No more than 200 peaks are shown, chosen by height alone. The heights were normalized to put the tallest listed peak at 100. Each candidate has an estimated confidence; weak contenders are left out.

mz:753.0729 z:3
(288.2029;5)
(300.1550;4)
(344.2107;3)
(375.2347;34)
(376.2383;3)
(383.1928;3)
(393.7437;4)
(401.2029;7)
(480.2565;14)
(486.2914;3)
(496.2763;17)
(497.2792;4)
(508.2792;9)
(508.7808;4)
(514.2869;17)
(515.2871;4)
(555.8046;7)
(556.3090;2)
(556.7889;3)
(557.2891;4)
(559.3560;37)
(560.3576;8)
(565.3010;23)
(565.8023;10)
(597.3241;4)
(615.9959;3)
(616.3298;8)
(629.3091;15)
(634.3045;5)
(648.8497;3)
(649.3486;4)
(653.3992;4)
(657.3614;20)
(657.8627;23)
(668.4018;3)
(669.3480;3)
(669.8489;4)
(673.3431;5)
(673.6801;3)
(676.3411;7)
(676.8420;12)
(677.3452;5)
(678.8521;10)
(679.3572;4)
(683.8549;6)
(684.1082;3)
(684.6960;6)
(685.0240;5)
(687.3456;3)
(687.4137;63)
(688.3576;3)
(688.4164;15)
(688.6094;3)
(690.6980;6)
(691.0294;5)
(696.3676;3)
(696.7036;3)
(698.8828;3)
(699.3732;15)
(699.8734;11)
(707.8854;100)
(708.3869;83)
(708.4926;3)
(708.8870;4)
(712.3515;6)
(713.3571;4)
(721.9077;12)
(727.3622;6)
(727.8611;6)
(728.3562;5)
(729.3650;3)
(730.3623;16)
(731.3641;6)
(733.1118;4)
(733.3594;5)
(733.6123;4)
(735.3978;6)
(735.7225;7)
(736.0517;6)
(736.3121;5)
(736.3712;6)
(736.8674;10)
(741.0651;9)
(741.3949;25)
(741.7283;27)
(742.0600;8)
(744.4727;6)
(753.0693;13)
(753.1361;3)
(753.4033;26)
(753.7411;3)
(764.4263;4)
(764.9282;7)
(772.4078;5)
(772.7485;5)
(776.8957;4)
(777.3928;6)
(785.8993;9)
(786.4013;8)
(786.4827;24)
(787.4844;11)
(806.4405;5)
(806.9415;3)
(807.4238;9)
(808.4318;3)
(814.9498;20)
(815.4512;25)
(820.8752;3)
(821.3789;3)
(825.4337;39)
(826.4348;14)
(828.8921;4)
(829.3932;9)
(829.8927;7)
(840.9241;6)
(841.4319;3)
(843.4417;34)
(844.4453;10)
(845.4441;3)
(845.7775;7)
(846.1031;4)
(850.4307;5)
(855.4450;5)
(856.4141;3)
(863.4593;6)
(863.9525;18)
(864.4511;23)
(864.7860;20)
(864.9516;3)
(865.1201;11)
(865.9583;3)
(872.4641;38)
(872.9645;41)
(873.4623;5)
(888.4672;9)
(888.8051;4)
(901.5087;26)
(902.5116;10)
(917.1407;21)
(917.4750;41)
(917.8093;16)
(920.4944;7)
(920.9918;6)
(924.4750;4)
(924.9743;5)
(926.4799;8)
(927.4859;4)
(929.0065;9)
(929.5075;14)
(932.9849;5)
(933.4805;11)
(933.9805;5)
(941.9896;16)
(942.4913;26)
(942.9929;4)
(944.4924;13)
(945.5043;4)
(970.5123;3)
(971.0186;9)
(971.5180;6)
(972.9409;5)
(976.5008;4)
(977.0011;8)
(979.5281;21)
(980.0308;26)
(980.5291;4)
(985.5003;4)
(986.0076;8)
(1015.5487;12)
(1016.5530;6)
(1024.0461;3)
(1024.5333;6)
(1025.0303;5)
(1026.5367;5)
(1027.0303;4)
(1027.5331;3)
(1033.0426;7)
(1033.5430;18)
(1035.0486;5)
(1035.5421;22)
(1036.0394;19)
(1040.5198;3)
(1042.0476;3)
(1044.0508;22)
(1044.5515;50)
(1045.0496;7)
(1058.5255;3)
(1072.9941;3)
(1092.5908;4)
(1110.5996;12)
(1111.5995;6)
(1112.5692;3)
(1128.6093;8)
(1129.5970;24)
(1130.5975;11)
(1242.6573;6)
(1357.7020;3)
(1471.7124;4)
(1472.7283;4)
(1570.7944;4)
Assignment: AVETLDTITK[+56.0262]NNDVQK[+56.0262]SIR
Posterior probability: 90%
Calculated mass: 2256.1961 Da | Mass error: +0.3 ppm | Explained intensity: 76% | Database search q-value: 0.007 | From protein: UPF0147 protein NVIE_006610 (NVIE_006610, A0A060HMR4) | Location: 23-41 | Observed mass: 2256.197 Da
Peak identities:
y11++: 707.8854
y11++ isotope: 708.3869
y5: 687.4137
y17++ isotope: 1044.5515
y14++ isotope: 872.9645
b8-H2O: 825.4337
y14++: 872.4641
y4: 559.3560
b8: 843.4417
y3: 375.2347
y16++ isotope: 980.0308
b16++ isotope: 942.4913
y7: 901.5087
p+++ isotope: 753.4033
a8: 815.4512
y6: 786.4827
y9: 1129.5970
y9++: 565.3010
y10++ isotope: 657.8627
y14-NH3++ isotope: 864.4511
y17++: 1044.0508
y17-NH3++: 1035.5421
y16++: 979.5281
y13++: 814.9498
y10++: 657.3614
y17-NH3++ isotope: 1036.0394
b18-NH3++: 1033.5430
y14-NH3++: 863.9525
b5-H2O: 496.2763
b5: 514.2869
b16++: 941.9896
b7: 730.3623
y5 isotope: 688.4164
y11-NH3++: 699.3732
b6: 629.3091
y15++ isotope: 929.5075
b8-H2O isotope: 826.4348
p+++: 753.0693
b9: 944.4924
b10-H2O: 1110.5996
y8: 1015.5487
y11-NH3++ isotope: 699.8734
y6 isotope: 787.4844
y9 isotope: 1130.5975
b16-NH3++: 933.4805
b8 isotope: 844.4453
y9++ isotope: 565.8023
b12++: 678.8521
b13++ isotope: 736.8674
y7 isotope: 902.5116
y15++: 929.0065
y8++: 508.2792
y16-NH3++: 971.0186
b14++: 785.8993
y4 isotope: 560.3576
b17-NH3++: 977.0011
b9-H2O: 926.4799
b10: 1128.6093
b17++ isotope: 986.0076
b14++ isotope: 786.4013
b10-H2O++: 555.8046
y17++ 2nd isotope: 1045.0496
b18-H2O++: 1033.0426
y15-NH3++: 920.4944
b4: 401.2029
y12++ isotope: 764.9282
y8 isotope: 1016.5530
y15-NH3++ isotope: 920.9918
b7-H2O: 712.3515
b13-H2O++ isotope: 727.8611
b7 isotope: 731.3641
y16-NH3++ isotope: 971.5180
b10-H2O isotope: 1111.5995
b14-NH3++: 777.3928
b13-H2O++: 727.3622
b11: 1242.6573
y14-H2O++: 863.4593
b13++: 736.3712
b15-H2O++: 840.9241
y2: 288.2029
b13-H2O++ 2nd isotope: 728.3562
b16-H2O++: 932.9849
y13-NH3++: 806.4405
y14++ 2nd isotope: 873.4623
y17-H2O++: 1035.0486
b16-NH3++ isotope: 933.9805
y16++ 2nd isotope: 980.5291
y11++ 2nd isotope: 708.8870
b13 isotope: 1472.7283
b12-H2O++: 669.8489
b14-H2O++: 776.8957
y12++: 764.4263
y10-NH3++ isotope: 649.3486
b7-H2O isotope: 713.3571
b17-H2O++: 976.5008
y8++ isotope: 508.7808
b16++ 2nd isotope: 942.9929
y6++: 393.7437
b12++ isotope: 679.3572
b13: 1471.7124
b17++: 985.5003
b3: 300.1550
b9-H2O isotope: 927.4859
b9 isotope: 945.5043
b5-H2O isotope: 497.2792
b5 isotope: 515.2871
b14: 1570.7944
a5: 486.2914
y13-NH3++ isotope: 806.9415
y10-NH3++: 648.8497
b8 2nd isotope: 845.4441
y5++: 344.2107
y3 isotope: 376.2383
b15-H2O++ isotope: 841.4319
y17+++ isotope: 696.7036
b18++: 1042.0476
y9-NH3: 1112.5692
y9-NH3++: 556.7889
p+++ 2nd isotope: 753.7411
y17+++: 696.3676
b4-H2O: 383.1928
y11-H2O++: 698.8828
y14-NH3++ 2nd isotope: 864.9516
b10-H2O++ isotope: 556.3090

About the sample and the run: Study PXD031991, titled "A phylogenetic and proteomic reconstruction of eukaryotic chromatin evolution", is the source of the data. Experimental condition: organism: Acanthamoeba castellanii; extract: acid-extracted histones. Proteolysis: trypsin. Peptides were fragmented with CID and the spectra were recorded on Orbitrap Fusion Lumos.